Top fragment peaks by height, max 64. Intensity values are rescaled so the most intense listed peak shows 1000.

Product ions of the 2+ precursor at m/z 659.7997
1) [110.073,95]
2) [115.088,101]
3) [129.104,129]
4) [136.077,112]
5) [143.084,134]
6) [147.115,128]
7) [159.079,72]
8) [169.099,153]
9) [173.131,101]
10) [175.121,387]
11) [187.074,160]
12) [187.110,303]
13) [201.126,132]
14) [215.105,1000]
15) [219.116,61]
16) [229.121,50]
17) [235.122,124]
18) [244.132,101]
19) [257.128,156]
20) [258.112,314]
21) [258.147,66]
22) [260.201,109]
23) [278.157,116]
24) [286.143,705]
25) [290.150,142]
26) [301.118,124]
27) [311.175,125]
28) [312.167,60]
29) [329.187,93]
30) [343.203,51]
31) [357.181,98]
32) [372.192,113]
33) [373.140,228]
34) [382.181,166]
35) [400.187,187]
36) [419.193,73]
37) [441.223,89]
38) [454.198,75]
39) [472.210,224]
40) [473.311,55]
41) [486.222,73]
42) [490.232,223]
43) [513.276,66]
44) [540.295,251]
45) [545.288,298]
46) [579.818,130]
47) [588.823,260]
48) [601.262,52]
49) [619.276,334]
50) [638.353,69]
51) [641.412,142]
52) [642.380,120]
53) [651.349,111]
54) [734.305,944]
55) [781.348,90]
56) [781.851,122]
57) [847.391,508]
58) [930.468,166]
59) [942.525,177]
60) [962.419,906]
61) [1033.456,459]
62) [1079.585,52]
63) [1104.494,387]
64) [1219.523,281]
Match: VDAADIDEAEDR (very strong)
PTMs: none; Explained intensity: 65%; Bond coverage: 11 of 11; Measured neutral mass: 1317.585 Da; Order not shown by the fragments: none
Fragment matches: y1 +R 175.12, y2 +D 290.15, y3 +E 419.19, y4 +A 490.23, y5 +E 619.28, y6 +D 734.31, y7 +I 847.39, y8 +D 962.42, y9 +A 1033.46, y10 +A 1104.49, y11 +D 1219.52, b2 +VD 215.11, b3 +A 286.14, b4 +A 357.18, b5 +D 472.21, y5-H2O 601.26, b5-H2O 454.20, a2 187.11, a3 258.15, a4 329.19, internal-AA-CO 115.09, internal-AA 143.08, internal-DA-CO 159.08, internal-DA 187.07, internal-DI-CO 201.13, internal-DI 229.12, internal-DAA 258.11, internal-DAAD 373.14

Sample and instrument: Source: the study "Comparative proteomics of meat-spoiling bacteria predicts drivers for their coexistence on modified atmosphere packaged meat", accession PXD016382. Experimental condition: material: bacterial cells; medium: meat simulation medium; time: exponential growth phase. The enzyme used for digestion was trypsin. Spectra were recorded on Q Exactive HF-X using HCD fragmentation.